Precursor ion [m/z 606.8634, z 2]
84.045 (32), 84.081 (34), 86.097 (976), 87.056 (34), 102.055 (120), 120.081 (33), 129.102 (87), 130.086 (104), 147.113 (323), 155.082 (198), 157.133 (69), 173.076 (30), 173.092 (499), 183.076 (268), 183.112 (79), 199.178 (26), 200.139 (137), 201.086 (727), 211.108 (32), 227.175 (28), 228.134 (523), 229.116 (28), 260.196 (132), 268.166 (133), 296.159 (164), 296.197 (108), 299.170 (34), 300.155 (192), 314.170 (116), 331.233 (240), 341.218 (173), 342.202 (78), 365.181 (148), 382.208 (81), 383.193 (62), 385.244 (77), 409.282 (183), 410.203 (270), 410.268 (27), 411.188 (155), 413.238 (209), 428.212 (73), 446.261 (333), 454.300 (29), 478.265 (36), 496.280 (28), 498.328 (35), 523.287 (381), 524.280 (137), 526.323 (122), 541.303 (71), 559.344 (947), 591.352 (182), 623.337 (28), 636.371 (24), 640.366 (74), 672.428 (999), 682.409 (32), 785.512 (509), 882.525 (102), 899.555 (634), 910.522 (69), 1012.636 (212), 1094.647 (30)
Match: EALNLILDAIK (confident, 99%)
Modifications: none
Elemental formula: C55H97N13O17
Explained intensity: 83%
Bond coverage: 9 of 10
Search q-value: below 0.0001
Neutral mass: 1211.712 Da
Stretches of unproven order: E1-A2
Annotation: 84.045: E-H2O immonium, 84.081: K-NH3 immonium, 86.097: L/I immonium, 87.056: N immonium, 102.055: a_1, 129.102: y_1-H2O, 130.086: y_1-NH3, 147.113: y_1, 173.092: a_2, 183.076: b_2-H2O, 199.178: int(LI-CO), 200.139: int(LN-CO), 201.086: b_2, 227.175: int(LI), 228.134: int(LN), 229.116: int(LD), 260.196: y_2, 296.159: b_3-H2O, 299.170: int(ALN), 300.155: int(LDA), 314.170: b_3, 331.233: y_3, 341.218: int(LNL), 342.202: int(ILD), 410.203: b_4-H2O, 411.188: b_4-NH3, 413.238: int(ILDA), 428.212: b_4, 446.261: y_4, 454.300: int(LNLI), 523.287: b_5-H2O, 559.344: y_5, 636.371: b_6-H2O, 672.428: y_6, 785.512: y_7, 882.525: y_8-NH3, 899.555: y_8, 1012.636: y_9

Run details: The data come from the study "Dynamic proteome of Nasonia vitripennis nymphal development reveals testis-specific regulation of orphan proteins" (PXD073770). The specimen is from Nasonia vitripennis. Cleaved with trypsin. For these measurements the instrument was Q Exactive HF.